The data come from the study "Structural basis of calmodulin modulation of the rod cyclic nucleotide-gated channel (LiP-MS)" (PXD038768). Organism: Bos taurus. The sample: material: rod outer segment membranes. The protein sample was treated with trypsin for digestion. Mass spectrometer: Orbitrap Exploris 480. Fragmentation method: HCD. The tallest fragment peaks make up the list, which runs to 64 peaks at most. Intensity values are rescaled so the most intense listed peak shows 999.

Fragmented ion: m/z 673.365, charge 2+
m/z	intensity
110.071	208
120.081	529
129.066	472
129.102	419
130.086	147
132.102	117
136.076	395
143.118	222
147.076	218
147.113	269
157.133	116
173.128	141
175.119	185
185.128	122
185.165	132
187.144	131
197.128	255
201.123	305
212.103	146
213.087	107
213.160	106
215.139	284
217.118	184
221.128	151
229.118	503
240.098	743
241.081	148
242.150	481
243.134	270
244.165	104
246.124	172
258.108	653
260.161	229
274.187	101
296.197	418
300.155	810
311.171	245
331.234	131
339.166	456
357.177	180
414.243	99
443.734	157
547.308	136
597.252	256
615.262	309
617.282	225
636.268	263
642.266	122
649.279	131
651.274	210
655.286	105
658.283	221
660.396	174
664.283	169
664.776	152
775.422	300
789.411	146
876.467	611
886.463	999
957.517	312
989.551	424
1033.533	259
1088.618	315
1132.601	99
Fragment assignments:
147.113	y1+ +K
331.234	y3+ +AI
547.308	y5+ +TD
660.396	y6+ +I
775.422	y7+ +D
876.467	y8+ +T
989.551	y9+ +L
1088.618	y10+ +V
258.108	b2+ +EQ
357.177	b3+ +V
129.102	y1-H2O+
130.086	y1-NH3+
240.098	b2-H2O+
241.081	b2-NH3+
339.166	b3-H2O+
300.155	int DAI
Top hit: EQVLTDITDAIK 99%
Modified residues: none; Chemical formula: C58H100N14O22; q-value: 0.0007